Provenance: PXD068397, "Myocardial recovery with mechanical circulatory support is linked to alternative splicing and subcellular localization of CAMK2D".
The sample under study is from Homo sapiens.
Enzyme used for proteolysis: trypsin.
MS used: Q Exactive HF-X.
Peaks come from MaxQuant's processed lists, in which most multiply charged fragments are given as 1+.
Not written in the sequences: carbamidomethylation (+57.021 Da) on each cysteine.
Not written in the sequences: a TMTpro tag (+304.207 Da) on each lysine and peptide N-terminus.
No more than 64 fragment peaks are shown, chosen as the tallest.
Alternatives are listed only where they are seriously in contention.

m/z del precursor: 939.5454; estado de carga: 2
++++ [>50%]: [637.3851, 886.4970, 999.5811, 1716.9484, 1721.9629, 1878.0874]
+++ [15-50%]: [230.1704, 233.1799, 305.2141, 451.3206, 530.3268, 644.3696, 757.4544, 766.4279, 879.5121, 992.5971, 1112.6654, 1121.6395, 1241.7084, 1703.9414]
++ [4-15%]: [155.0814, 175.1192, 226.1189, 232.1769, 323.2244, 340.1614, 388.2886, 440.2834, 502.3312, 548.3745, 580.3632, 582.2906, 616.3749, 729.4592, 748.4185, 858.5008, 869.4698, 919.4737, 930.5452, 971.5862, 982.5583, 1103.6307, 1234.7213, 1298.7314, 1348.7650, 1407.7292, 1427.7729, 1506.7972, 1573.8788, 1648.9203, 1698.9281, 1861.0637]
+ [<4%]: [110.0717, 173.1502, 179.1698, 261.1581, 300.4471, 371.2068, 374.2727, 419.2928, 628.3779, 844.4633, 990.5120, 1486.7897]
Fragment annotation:
451.3206,y1 +K
580.3632,y2 +E
637.3851,y3 +G
766.4279,y4 +E
879.5121,y5 +L
992.5971,y6 +I
1121.6395,y7 +E
1234.7213,y8 +L
1348.7650,y9 +N
530.3268,b2 +PQ
644.3696,b3 +N
757.4544,b4 +L
886.4970,b5 +E
999.5811,b6 +I
1112.6654,b7 +L
1241.7084,b8 +E
1298.7314,b9 +G
1427.7729,b10 +E
748.4185,y4-H2O
1103.6307,y7-H2O
869.4698,b5-NH3
982.5583,b6-NH3
374.2727,a1
502.3312,a2
616.3749,a3
729.4592,a4
858.5008,a5
971.5862,a6
930.5452,prec-H2O++
1878.0874,prec
305.2141,intact tag
Peptide candidates: {"PQNLEILEGEK": "confident"}
PTMs: only the fixed ones
Theoretical neutral mass: 1877.0755 Da
Observed mass: 1877.076 Da